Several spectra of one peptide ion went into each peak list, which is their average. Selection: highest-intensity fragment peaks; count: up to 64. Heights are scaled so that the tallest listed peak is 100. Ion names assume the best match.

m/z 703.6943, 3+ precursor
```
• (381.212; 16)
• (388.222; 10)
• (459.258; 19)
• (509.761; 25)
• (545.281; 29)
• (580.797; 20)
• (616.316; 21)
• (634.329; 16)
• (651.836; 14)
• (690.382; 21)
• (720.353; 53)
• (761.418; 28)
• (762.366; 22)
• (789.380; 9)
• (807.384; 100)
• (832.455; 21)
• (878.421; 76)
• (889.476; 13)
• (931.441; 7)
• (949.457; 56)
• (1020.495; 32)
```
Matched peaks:
388.22: y4+
459.26: y5+ +A
720.35: y8+ +SSS
807.38: y9+ +S
878.42: y10+ +A
949.46: y11+ +A
1020.50: y12+ +A
690.38: b7+
761.42: b8+ +A
381.21: b8++
832.46: b9+ +A
889.48: b10+ +G
509.76: b11++ +E
545.28: b12++ +A
580.80: b13++ +A
616.32: b14++ +A
651.84: b15++ +A
789.38: y9-H2O+
931.44: y11-H2O+
Peptide candidates:
- KQPPPAAAAGEAAAASSSSAAAAR	firm
Modifications: none; Molecular formula: C87H145N29O32; Theoretical neutral mass: 2108.0610 Da; Bond coverage: 12 of 23; Residues whose order the peaks leave open: K1-A7, A21-R24

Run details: The biological material was derived from Zea mays. Fragmentation used: CID.